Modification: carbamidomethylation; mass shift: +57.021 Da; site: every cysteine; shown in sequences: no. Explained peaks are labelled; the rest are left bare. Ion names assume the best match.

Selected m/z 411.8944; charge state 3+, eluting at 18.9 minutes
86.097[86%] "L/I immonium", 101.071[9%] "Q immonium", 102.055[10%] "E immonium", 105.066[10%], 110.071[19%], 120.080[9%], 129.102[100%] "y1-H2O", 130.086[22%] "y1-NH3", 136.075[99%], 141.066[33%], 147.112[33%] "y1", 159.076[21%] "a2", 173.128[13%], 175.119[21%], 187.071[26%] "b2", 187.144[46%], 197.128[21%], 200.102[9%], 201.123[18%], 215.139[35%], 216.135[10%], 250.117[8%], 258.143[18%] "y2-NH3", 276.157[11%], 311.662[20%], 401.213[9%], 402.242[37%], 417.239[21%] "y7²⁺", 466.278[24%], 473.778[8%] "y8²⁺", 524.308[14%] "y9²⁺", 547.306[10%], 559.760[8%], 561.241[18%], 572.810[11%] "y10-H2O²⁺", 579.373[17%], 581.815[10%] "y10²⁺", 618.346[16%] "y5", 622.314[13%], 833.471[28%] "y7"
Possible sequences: {"ADTISKTELQK": "near certain"}
Mods: none; Mass error: +0.1 ppm; Matched intensity: 45%; Backbone bonds with an ion: 6 of 10; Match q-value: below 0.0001; Observed mass: 1232.661 Da

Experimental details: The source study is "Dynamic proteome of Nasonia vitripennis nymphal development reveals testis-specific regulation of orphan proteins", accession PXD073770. Source organism: Nasonia vitripennis. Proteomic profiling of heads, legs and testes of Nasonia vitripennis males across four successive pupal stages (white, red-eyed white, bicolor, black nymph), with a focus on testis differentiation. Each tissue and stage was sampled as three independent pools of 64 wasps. Proteolysis was carried out with trypsin. The peptides were measured on Q Exactive HF.